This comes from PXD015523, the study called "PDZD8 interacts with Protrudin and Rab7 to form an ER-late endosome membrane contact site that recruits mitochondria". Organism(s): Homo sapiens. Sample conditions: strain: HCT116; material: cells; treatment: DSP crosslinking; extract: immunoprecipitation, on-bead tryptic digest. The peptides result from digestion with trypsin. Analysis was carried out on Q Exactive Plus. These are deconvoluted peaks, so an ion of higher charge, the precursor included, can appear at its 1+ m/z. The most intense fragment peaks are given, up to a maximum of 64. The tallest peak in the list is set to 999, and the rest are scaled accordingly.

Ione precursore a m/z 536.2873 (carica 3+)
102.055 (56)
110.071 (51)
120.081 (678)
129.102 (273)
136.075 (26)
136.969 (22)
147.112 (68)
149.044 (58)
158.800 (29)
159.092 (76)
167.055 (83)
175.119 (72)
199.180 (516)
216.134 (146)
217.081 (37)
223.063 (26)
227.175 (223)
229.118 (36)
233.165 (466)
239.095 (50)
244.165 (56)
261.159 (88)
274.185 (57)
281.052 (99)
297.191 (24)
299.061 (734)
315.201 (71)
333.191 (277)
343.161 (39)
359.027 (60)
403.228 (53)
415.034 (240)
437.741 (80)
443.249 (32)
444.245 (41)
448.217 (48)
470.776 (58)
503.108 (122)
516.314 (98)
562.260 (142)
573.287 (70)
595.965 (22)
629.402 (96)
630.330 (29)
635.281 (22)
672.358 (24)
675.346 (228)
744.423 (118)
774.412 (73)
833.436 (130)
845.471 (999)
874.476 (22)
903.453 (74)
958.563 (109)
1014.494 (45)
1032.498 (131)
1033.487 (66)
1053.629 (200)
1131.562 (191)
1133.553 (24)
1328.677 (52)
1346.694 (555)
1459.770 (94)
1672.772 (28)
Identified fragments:
102.06	imm(E)
120.08	imm(F)
129.10	y1-H2O
147.11	y1
159.09	imm(W)
233.17	a2
261.16	b2
297.19	internal SKV-H2O
315.20	internal SKV
333.19	y2
343.16	internal LND
444.25	internal SKVE
448.22	y3
562.26	y4
630.33	y10(2+)
675.35	y5
774.41	y6
833.44	b7
903.45	y7
1014.49	y8-H2O
1032.50	y8
1131.56	y9
1328.68	y11-H2O
1346.69	y11
1459.77	y12
Possible sequences:
* FISKVEEVLNDWK (prob. 99%)
Mods: none
Elemental formula: C75H115N17O22
Intensity explained: 45%
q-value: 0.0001
Source protein: Rab3 GTPase-activating protein catalytic subunit (RAB3GAP1, Q15042)
Location: 26-38
Taxon: Homo sapiens
Neutral mass: 1605.840 Da